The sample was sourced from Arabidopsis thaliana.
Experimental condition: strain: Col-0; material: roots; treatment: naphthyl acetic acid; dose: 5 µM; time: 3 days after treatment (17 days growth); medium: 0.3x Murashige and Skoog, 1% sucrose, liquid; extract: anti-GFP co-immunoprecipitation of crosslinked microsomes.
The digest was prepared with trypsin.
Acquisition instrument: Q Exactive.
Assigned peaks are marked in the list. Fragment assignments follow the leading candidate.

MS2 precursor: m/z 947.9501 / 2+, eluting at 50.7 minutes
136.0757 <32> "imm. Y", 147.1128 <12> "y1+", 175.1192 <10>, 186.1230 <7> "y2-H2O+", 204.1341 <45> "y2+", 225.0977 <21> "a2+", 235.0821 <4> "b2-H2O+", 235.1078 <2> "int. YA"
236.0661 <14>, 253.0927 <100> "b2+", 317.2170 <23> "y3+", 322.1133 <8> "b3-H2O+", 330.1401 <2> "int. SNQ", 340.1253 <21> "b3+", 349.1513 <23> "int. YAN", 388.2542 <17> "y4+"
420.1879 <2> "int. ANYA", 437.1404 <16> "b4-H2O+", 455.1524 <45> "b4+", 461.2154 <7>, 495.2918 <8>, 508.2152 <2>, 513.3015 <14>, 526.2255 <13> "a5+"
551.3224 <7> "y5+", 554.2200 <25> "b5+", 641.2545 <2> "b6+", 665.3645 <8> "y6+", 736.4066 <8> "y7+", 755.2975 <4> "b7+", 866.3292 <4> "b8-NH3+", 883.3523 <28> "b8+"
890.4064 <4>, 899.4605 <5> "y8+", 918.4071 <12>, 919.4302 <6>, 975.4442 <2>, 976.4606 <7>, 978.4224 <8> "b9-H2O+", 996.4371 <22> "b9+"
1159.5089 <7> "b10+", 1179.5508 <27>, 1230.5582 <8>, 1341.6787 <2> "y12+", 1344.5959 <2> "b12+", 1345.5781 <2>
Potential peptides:
1. DHSDVSNQLYANYAIGK (prob. 0.99)
Modifications: none
Calculated mass: 1893.8857 Da
Error: -0.0 ppm
Explained intensity: 81%
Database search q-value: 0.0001
Neutral mass: 1893.886 Da
Residues the ladder does not order: D1-H2